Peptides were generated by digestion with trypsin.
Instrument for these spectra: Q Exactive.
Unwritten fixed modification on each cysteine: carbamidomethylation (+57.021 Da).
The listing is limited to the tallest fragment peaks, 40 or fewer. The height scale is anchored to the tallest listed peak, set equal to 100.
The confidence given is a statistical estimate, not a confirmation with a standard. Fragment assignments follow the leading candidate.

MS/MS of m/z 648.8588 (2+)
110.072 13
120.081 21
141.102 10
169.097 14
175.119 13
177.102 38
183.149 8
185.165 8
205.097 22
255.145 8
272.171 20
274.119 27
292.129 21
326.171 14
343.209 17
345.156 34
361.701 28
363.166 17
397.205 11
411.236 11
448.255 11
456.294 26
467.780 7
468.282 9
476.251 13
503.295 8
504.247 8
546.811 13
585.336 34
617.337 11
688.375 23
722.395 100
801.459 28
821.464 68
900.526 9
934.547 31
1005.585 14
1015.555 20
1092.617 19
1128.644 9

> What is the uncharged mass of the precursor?
1295.703 Da. Working: subtract the proton mass 1.00728 from the m/z, then multiply by 2.

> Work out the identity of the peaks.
{"175.119": "y1", "617.337": "y6", "688.375": "y7", "801.459": "y8", "900.526": "y9", "1015.555": "y10", "1128.644": "y11", "169.097": "b2", "397.205": "b4", "141.102": "a2"}

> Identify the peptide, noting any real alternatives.
APIDVLALSNGAR - 90%

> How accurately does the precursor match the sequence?
The calculated m/z comes out at 648.8672, for an error of -12.9 ppm.

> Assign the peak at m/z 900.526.
The ion at m/z 900.526 is y9, corresponding to the last 9 residues (VLALSNGAR), charge 1+.

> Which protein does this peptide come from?
Oxidoreductase (CO711_03655, A0ABN5CN14, Burkholderia cepacia), residues 145 to 157; it is shared, with other genes numbering 17.

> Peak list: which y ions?
y1, y6, y7, y8, y9, y10 and y11.